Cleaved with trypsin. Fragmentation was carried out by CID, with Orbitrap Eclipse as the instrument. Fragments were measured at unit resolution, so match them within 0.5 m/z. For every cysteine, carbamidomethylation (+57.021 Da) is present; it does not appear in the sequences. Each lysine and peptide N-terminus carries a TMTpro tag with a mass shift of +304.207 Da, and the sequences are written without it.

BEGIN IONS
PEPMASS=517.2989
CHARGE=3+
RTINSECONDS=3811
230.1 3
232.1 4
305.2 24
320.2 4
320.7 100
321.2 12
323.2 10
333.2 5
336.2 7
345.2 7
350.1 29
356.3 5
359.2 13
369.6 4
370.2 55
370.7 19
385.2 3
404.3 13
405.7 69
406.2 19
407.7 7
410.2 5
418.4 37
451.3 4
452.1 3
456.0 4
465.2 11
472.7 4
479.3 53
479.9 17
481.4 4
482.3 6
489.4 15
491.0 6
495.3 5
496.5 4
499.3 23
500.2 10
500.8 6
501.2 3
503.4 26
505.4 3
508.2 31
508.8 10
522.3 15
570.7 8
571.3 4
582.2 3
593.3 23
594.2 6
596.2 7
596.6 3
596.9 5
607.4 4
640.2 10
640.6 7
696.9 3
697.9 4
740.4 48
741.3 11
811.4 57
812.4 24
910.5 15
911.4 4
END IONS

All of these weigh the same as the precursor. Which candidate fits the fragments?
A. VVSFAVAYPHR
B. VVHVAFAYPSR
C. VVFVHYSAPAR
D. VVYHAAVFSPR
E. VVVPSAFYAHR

Answer: B (VVHVAFAYPSR).

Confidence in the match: 99%
Labelled peaks: b3++ = 320.7; b5++ = 405.7; y7 = 811.4; b4++ = 370.2; b6++ = 479.3; y6 = 740.4; y9+++ = 350.1; b2 = 503.4; y7 isotope = 812.4; y5 = 593.3; y8 = 910.5; y4 = 522.3; b1 = 404.3; y3 = 359.2; y6 isotope = 741.3; y5 isotope = 594.2; y8 isotope = 911.4